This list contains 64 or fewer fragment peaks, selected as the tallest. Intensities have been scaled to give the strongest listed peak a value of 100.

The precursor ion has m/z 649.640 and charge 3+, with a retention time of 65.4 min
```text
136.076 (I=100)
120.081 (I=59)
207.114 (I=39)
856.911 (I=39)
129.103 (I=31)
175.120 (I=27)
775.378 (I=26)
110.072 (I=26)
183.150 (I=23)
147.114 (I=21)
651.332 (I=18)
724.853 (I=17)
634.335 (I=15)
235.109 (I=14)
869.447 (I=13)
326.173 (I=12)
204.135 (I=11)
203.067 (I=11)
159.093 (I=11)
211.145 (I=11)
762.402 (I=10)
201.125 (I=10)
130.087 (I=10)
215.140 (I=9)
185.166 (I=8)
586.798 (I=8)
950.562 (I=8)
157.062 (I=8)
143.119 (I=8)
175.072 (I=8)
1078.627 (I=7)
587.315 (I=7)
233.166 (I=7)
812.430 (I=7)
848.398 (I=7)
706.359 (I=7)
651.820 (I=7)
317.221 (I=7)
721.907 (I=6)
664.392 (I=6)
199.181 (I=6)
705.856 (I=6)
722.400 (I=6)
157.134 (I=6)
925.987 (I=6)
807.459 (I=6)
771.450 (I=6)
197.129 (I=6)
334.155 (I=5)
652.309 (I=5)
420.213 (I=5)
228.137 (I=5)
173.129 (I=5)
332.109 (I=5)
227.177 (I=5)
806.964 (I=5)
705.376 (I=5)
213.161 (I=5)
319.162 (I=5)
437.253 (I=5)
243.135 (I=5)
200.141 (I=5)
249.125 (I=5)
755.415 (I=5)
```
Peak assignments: 175.120 [y1], 634.335 [y5], 705.376 [y6], 724.853 [y12^2], 775.378 [y13^2], 856.911 [y14^2], 235.109 [b2], 848.398 [y14-NH3^2], 207.114 [a2], 249.125 [int. TF], 120.081 [imm(F)], 136.076 [imm(Y)]
Top candidate: AYYTFEFVAQAPNFTR plus a sodium ion in place of a proton (+21.982 Da), site not determined
Reliability: 0.40
Runners-up: none close

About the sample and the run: The proteins were cleaved with trypsin. The data were collected using HCD fragmentation.